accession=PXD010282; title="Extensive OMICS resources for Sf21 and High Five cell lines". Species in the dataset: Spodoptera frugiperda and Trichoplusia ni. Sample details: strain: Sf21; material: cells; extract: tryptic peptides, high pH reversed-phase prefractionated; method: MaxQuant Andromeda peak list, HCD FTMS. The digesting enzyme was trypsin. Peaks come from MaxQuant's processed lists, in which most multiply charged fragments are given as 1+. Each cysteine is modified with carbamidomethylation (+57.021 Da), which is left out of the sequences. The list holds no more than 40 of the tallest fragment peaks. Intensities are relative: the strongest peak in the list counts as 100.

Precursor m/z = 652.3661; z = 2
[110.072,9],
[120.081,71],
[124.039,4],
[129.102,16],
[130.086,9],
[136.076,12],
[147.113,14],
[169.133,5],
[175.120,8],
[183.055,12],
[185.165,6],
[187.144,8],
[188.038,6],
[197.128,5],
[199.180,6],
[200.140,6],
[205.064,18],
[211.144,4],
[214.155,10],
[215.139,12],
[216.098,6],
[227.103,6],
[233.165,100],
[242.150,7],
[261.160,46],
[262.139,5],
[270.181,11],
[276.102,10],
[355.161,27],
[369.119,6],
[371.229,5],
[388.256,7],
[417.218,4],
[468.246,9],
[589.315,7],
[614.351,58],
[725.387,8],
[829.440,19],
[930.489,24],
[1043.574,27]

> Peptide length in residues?
Its length is 11 residues.

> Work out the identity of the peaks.
147.11 (y1 +K), 388.26 (y3 +QL), 614.35 (y5 +PE), 829.44 (y7 +SQ), 930.49 (y8 +T), 1043.57 (y9 +L), 261.16 (b2 +FI), 129.10 (y1-H2O), 130.09 (y1-NH3), 371.23 (y3-NH3), 725.39 (y6-NH3), 233.17 (a2), 187.14 (int. LT-CO), 197.13 (int. LT-H2O), 214.16 (int. QL-CO), 215.14 (int. LT), 216.10 (int. SQ), 227.10 (int. PE), 242.15 (int. QL), 355.16 (int. QPE), 468.25 (int. PEQL), 120.08 (imm. F)

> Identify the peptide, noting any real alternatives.
FILTSQPEQLK (0.99)

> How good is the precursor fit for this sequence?
Expected m/z 652.3665; deviation -0.5 ppm.

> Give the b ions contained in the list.
b2.